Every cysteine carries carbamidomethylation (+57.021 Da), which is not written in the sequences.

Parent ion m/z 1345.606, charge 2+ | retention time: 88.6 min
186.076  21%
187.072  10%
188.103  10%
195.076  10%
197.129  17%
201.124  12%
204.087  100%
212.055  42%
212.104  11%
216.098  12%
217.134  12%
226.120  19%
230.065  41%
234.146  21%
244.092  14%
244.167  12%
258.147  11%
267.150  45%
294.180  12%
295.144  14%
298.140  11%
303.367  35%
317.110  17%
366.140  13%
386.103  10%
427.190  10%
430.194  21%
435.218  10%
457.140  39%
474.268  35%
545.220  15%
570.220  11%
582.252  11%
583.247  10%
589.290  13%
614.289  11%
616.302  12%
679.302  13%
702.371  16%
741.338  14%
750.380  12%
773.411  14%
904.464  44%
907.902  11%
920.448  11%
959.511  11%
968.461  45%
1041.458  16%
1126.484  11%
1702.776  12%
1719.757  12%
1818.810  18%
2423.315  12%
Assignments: y4 (474.268) | y5 +D (589.290) | y6 +L (702.371) | y7 +A (773.411) | y9 +SV (959.511) | y15 (1719.757) | b3 +DSN (317.110) | b4 +I (430.194) | b5 +D (545.220) | b16 (1818.810) | y2-NH3 (258.147) | b7-H2O (741.338)
Sequence: DSNIDLTIVEDEEEESVALDQAQK (90%)
PTMs: none; Elemental formula: C111H180N28O49; Share of listed intensity explained: 20%; Bonds covered: 10 of 23; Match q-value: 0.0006; Organism: Felis catus

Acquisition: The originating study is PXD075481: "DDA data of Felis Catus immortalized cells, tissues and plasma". Species of origin: Felis catus. Sample details: material: brain tissue; health: healthy. The peptides come from proteins digested with trypsin. MS2 spectra: HCD, acquired on Q Exactive HF.